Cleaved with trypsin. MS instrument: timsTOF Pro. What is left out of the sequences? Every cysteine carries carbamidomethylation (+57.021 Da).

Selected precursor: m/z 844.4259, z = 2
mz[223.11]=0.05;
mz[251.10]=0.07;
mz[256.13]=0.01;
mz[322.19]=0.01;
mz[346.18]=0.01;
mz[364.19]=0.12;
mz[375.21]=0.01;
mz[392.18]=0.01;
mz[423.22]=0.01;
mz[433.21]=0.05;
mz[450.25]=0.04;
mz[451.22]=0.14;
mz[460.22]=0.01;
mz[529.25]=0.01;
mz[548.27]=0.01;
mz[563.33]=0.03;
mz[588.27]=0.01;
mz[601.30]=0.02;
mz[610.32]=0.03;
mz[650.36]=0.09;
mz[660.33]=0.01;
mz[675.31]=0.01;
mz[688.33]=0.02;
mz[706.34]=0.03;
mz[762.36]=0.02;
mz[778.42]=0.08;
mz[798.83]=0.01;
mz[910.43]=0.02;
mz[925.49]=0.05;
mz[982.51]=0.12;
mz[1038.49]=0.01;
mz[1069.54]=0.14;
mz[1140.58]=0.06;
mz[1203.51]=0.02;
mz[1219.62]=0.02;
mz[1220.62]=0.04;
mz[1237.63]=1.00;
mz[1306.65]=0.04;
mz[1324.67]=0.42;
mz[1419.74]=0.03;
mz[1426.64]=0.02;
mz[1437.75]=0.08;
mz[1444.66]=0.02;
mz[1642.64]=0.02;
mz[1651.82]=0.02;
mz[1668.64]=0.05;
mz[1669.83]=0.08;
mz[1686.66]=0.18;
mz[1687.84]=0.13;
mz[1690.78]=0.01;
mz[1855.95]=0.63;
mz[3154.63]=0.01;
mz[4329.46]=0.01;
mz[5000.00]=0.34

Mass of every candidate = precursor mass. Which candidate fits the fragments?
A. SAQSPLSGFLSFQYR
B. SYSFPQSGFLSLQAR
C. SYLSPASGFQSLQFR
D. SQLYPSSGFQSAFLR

Option C. A count of matched b and y ions gives 0 for A, 2 for B, 19 for C and 1 for D.

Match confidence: 0.99
Peak labels:
1237.63 y11
1324.67 y12
1069.54 y9
451.22 b4
1687.84 precursor
364.19 b3
982.51 y8
650.36 y5
778.42 y6
1437.75 y13
251.10 b2
1140.58 y10
433.21 b4-H2O
223.11 a2
925.49 y7
450.25 y3
1306.65 y12-H2O
1419.74 y13-H2O
610.32 y11-H2O^2
563.33 y4
706.34 b7
601.30 b6-H2O
910.43 b9
688.33 b7-H2O
1219.62 y11-H2O
588.27 int PASGFQ
460.22 int PASGF
548.27 b5
1038.49 b10
322.19 y2
423.22 a4
346.18 b3-H2O
256.13 int SPA